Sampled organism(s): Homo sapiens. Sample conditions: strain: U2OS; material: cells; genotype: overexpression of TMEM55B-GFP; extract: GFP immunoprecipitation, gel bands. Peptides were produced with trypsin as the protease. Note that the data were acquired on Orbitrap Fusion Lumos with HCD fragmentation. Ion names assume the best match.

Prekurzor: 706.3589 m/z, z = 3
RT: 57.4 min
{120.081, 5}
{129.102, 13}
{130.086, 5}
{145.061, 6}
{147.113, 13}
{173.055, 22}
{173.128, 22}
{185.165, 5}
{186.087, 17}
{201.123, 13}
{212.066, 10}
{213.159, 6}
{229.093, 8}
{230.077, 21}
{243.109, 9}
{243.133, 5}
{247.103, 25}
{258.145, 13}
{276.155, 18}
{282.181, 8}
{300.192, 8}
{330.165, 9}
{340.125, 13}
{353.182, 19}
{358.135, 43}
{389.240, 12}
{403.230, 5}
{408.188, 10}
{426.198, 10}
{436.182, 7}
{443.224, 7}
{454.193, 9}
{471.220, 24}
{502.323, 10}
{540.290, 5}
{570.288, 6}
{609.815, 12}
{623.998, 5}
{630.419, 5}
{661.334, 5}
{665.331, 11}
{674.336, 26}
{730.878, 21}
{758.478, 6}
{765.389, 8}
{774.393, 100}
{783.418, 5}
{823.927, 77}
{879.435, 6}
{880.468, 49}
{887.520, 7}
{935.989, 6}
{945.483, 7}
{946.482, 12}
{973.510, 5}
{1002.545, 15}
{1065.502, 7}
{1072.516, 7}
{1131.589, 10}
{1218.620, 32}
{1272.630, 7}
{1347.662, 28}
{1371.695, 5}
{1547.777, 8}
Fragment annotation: 774.393 y_13++, 823.927 y_14++, 880.468 y_15++, 358.135 b_4, 1218.620 y_10, 1347.662 y_11, 674.336 y_11++, 471.220 b_5, 173.128 int(SI-CO), 173.055 b_2, 730.878 y_12++, 230.077 b_3, 276.155 y_2, 186.087 int(GQ), 1002.545 y_8, 201.123 int(SI), 147.113 y_1, 258.145 y_2-H2O, 340.125 b_4-H2O, 129.102 y_1-H2O, 389.240 y_3, 609.815 y_10++, 665.331 y_11-H2O++, 502.323 y_4, 1131.589 y_9, 212.066 b_3-H2O, 330.165 int(SIE), 454.193 b_5-NH3, 243.109 int(GGQ), 1547.777 y_13, 282.181 int(LVS-H2O), 300.192 int(LVS), 765.389 y_13-H2O++, 443.224 a_5, 887.520 y_7, 145.061 a_2, 570.288 b_6, 758.478 y_6, 213.159 int(LV), 935.989 y_16-NH3++, 243.133 int(IE), 130.086 y_1-NH3, 185.165 int(LV-CO), 630.419 y_5
Rank 1: DGGQLVSIESEDEQKLIEK (secure, 99%)
Calculated mass: 2116.0536 Da | Bonds covered: 17 of 18 | Protein match: Layilin (LAYN, Q6UX15) | Taxon: Homo sapiens | Neutral mass: 2116.055 Da | Stretches of unproven order: D1-G2